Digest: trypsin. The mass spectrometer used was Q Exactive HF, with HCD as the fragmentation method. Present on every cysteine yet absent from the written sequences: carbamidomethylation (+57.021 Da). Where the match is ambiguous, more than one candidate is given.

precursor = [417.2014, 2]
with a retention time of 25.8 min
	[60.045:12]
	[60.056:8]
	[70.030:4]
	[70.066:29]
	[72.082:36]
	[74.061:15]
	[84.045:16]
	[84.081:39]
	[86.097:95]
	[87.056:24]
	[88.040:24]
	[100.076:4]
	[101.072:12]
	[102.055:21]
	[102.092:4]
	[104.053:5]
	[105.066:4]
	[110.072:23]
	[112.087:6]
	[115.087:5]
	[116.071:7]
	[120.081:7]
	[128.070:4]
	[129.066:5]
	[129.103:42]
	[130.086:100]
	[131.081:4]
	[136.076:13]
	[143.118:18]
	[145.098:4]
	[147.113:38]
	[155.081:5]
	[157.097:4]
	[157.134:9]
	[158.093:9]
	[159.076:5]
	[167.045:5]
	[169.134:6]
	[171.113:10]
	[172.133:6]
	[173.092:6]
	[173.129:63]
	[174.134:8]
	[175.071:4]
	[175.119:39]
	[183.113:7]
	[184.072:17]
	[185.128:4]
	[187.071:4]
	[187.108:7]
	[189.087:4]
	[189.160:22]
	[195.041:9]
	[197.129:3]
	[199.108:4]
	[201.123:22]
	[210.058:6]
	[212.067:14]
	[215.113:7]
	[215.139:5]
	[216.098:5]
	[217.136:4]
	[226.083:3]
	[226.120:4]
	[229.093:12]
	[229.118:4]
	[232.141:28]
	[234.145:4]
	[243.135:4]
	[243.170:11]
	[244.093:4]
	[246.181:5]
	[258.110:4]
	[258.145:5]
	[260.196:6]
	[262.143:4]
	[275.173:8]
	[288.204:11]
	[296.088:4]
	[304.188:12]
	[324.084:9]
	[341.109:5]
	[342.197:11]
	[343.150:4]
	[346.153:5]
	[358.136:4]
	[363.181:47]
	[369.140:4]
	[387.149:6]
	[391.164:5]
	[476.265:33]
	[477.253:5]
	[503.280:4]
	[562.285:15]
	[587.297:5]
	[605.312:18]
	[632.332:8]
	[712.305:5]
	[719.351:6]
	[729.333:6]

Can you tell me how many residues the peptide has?
Peptide length = 7 residues.

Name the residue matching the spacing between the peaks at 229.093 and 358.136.
The gap amounts to 129.043; the matching residue is glutamate (E) at residue mass 129.043.

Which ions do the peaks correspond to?
175.119 -> y1 | 232.141 -> y2 | 363.181 -> y3 | 476.265 -> y4 | 605.312 -> y5 | 719.351 -> y6 | 229.093 -> b2 | 358.136 -> b3 | 158.093 -> y1-17 | 215.113 -> y2-17 | 346.153 -> y3-17 | 587.297 -> y5-18 | 212.067 -> b2-17 | 341.109 -> b3-17 | 87.056 -> a1 | 84.045 -> imm E-18 | 86.097 -> imm L/I | 102.055 -> imm E | 104.053 -> imm M | 112.087 -> imm R-17

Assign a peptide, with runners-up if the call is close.
  NNELMGR (confident)